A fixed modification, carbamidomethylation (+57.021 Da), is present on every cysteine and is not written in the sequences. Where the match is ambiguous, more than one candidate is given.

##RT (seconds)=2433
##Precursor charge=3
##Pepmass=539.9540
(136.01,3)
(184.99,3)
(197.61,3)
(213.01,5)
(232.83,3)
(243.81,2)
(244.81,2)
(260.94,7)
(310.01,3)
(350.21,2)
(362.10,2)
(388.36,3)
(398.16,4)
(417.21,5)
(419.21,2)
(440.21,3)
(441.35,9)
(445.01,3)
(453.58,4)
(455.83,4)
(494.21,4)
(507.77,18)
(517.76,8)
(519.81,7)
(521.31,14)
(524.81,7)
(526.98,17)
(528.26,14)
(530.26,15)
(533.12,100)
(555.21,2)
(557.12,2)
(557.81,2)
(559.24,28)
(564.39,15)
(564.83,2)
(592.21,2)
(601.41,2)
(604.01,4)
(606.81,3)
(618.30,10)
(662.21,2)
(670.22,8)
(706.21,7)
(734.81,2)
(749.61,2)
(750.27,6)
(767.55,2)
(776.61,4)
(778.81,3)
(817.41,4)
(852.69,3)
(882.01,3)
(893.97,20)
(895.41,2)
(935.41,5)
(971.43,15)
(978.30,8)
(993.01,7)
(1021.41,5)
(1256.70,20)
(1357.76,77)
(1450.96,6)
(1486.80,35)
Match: METEIYKPTHNVR
Match confidence: 0.99
Chemical formula: C70H112N20O22S
Calculated mass: 1616.7981 Da
Explained intensity: 31%
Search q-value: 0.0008
From protein: Fused isobutyryl-CoA mutase (icmF, A0A975BXT4)
Location: 1-13
Neutral mass: 1616.840 Da
Order not fixed by the main ion series: Y6-K7, P8-H10, N11-R13
Peak annotations:
Y immonium	136.01
b3	362.10
y3	388.36
y7-H2O²⁺	417.21
y8²⁺	507.77
y9²⁺	564.39
b10-H2O²⁺	606.81
b7	895.41
y10	1256.70
y11	1357.76
y12	1486.80

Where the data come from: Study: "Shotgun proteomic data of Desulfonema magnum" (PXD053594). The sample material stems from Desulfonema magnum str. Montpellier. Recorded for this sample: material: cells; medium: butyrate; extract: whole-cell lysate, in-solution tryptic digest (shotgun). Digestion was done with trypsin. Instrument | Bruker Daltonics amaZon series. The fragment scans are low resolution (about ±0.5 m/z).